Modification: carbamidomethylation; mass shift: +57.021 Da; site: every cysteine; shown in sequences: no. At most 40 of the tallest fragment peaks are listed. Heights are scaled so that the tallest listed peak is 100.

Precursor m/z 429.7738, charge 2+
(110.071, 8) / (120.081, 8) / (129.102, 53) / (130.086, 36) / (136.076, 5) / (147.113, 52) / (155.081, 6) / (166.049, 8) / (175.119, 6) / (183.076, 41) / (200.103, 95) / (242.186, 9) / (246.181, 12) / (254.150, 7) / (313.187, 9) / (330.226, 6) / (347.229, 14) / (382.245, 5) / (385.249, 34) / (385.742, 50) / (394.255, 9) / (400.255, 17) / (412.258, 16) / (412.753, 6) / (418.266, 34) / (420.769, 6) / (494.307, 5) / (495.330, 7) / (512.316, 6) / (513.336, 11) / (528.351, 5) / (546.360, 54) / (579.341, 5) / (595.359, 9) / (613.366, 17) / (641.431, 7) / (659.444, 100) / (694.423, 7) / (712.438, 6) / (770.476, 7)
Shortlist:
#1 AQIKATVK, probability 99%
Chemical formula: C38H71N11O11
Calculated mass: 857.5335 Da
Matched intensity: 88%
Bond coverage: 7 of 7
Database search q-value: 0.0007
Annotation:
- y1-H2O, 129.10
- y1-NH3, 130.09
- y1, 147.11
- b2-NH3, 183.08
- b2, 200.10
- int IK, 242.19
- y2, 246.18
- b3, 313.19
- y6++, 330.23
- y3, 347.23
- y7-H2O++, 385.25
- y7-NH3++, 385.74
- y7++, 394.26
- y4-H2O, 400.26
- y4, 418.27
- parent-H2O++, 420.77
- b5-H2O, 494.31
- b5, 512.32
- y5-H2O, 528.35
- y5, 546.36
- b6-H2O, 595.36
- b6, 613.37
- y6-H2O, 641.43
- y6, 659.44
- b7-H2O, 694.42
- b7, 712.44
- y7-NH3, 770.48

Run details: Experimental condition: run type: standard; material: synthetic tryptic peptide pool. Measured on Orbitrap Fusion ETD (HCD). No biological sample was used; the peptides were synthesised.